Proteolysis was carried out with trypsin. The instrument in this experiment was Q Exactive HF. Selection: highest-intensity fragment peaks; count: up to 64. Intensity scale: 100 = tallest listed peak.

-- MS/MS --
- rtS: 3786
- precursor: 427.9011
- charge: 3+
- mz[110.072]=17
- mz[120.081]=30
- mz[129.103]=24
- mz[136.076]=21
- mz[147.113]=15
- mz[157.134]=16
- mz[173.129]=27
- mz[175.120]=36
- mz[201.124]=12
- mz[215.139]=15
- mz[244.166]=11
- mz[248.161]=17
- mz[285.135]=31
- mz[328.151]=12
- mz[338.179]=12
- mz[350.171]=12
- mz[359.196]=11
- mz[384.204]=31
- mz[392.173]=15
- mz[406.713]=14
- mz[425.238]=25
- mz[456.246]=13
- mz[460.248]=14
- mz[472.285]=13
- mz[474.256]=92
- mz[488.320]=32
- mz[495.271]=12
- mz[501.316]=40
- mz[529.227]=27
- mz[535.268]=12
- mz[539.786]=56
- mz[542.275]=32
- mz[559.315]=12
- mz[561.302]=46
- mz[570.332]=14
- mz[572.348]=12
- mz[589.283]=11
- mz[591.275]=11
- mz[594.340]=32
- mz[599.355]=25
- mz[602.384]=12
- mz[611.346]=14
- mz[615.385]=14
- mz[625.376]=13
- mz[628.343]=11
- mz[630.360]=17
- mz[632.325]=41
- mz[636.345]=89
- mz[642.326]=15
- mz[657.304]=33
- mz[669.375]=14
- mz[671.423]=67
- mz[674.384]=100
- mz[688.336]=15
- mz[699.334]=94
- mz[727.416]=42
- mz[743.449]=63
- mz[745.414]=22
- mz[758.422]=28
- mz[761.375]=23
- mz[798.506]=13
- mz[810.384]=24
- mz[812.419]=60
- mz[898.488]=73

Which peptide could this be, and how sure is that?
  VFHPLVDPETK 0.99

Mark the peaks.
[(147.113, "y1"), (248.161, "y2"), (474.256, "y4"), (589.283, "y5"), (898.488, "y8"), (384.204, "b3"), (594.340, "b5"), (129.103, "y1-H2O"), (359.196, "y3-H2O"), (456.246, "y4-H2O"), (110.072, "Imm-H"), (120.081, "Imm-F")]

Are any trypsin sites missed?
Missed cleavages: none.

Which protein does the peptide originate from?
Ubiquitin-conjugating enzyme domain-containing protein (BN1205_049060, B9Q0X8, Toxoplasma gondii), residues 149 to 159.

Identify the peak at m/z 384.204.
m/z 384.204 represents b3, namely the first 3 residues (VFH), charge 1+.

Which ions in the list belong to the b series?
b3 and b5.